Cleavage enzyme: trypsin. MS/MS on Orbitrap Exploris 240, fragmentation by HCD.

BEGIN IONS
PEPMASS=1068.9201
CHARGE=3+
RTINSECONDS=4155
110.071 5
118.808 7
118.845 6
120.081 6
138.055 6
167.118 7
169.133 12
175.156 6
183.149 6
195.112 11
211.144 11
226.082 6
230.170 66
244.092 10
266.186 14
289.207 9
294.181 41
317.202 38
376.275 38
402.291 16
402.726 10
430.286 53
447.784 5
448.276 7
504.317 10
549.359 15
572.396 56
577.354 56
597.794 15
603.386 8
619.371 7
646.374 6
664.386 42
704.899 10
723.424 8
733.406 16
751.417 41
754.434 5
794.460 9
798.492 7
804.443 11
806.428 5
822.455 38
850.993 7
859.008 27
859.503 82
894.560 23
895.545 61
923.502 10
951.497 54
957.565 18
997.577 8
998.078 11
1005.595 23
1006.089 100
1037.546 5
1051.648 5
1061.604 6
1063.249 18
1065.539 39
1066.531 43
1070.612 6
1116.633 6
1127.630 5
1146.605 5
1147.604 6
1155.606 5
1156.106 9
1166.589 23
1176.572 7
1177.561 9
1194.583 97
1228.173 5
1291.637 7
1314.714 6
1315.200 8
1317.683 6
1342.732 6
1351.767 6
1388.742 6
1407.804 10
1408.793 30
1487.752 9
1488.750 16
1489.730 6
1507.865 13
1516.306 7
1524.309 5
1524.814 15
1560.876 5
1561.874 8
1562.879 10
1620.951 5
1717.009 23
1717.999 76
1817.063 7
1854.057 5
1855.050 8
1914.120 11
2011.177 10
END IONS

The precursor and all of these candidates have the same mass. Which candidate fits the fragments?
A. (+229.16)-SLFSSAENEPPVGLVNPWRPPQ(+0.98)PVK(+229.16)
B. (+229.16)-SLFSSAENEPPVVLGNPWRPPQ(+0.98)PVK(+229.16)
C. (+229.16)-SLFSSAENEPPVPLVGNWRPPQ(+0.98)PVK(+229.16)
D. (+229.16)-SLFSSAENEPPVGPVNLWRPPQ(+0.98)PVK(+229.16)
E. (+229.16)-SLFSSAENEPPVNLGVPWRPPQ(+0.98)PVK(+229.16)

Option C.

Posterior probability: 0.95
Peak identities: 376.275 (y1 +K(+229.16)), 572.396 (y3 +PV), 798.492 (y5 +PQ(+0.98)), 895.545 (y6 +P), 448.276 (y6²⁺), 1051.648 (y7 +R), 619.371 (y8²⁺ +W), 1351.767 (y9 +N), 1408.793 (y10 +G), 704.899 (y10²⁺), 1507.865 (y11 +V), 754.434 (y11²⁺), 1620.951 (y12 +L), 1717.999 (y13 +P), 859.503 (y13²⁺), 1817.063 (y14 +V), 1914.120 (y15 +P), 957.565 (y15²⁺), 2011.177 (y16 +P), 1006.089 (y16²⁺), 1070.612 (y17²⁺ +E), 1127.630 (y18²⁺ +N), 1314.714 (y22²⁺), 317.202 (b1 +(+229.16)-S), 430.286 (b2 +L), 577.354 (b3 +F), 664.386 (b4 +S), 751.417 (b5 +S), 822.455 (b6 +A), 951.497 (b7 +E), 1065.539 (b8 +N), 1194.583 (b9 +E), 1291.637 (b10 +P), 1487.752 (b12 +PV), 1155.606 (b19²⁺), 850.993 (y13-NH3²⁺), 997.577 (y16-NH3²⁺), 1061.604 (y17-H2O²⁺), 646.374 (b4-H2O), 733.406 (b5-H2O), 804.443 (b6-H2O), 1176.572 (b9-H2O), 1177.561 (b9-NH3), 1146.605 (b19-H2O²⁺), 289.207 (a1), 402.291 (a2), 549.359 (a3), 723.424 (a5), 794.460 (a6), 923.502 (a7), 1037.546 (a8), 1166.589 (a9), 1063.249 (precursor-NH3³⁺), 167.118 (PP-CO internal), 183.149 (PL-CO internal), 195.112 (PP internal), 211.144 (PL internal), 226.082 (EN-H2O internal), 244.092 (EN internal), 294.181 (PPV internal), 504.317 (PPVPL internal), 603.386 (PPVPLV internal), 120.081 (imm F), 230.170 (cleaved tag), 998.078 (y16-NH3²⁺ M+1), 1156.106 (b19²⁺ M+1), 1488.750 (b12 M+1)